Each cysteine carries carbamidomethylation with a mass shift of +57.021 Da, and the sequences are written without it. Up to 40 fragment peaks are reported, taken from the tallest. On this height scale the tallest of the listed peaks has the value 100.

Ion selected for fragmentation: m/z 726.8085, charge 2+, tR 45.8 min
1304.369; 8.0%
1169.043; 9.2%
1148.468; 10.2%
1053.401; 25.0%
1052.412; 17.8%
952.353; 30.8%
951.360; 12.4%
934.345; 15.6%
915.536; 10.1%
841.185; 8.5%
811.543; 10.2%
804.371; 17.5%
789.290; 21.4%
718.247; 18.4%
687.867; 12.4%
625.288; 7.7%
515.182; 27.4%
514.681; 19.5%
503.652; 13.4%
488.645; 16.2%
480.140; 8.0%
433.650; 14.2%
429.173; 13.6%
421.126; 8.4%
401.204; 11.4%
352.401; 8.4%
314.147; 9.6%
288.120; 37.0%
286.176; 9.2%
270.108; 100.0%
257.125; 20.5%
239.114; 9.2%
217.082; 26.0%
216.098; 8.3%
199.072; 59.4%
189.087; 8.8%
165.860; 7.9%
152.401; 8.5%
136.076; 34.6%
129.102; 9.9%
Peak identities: 257.125: y2; 314.147: y3; 951.360: y8; 1052.412: y9; 217.082: b2; 288.120: b3; 401.204: b4; 239.114: y2-H2O; 934.345: y8-NH3; 1148.468: y10-NH3; 199.072: b2-H2O; 270.108: b3-H2O; 189.087: a2; 286.176: int(TAL); 136.076: imm Y
Peptide candidates:
* DTALTYACENGHT [0.99]
PTMs: only the fixed ones | Formula: C59H89N17O24S | Monoisotopic mass: 1451.5987 Da | Explained intensity: 53% | Bonds covered: 6 of 12 | Source protein: Ankyrin repeat domain-containing protein 17 isoform X1 (LOC113496677, A0A7E5VUF2) | Location: 560-572 | Neutral mass: 1451.602 Da

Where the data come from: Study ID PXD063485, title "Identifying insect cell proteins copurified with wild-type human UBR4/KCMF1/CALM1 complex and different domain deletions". The sample was prepared from Trichoplusia ni. Recorded for this sample: strain: High Five cells; material: purified recombinant human UBR4/KCMF1/CALM1 complex with copurified insect proteins; extract: HisTrap affinity and size-exclusion purification. The enzyme used for digestion was Asp-N. MS/MS on Orbitrap Exploris 480, fragmentation by HCD.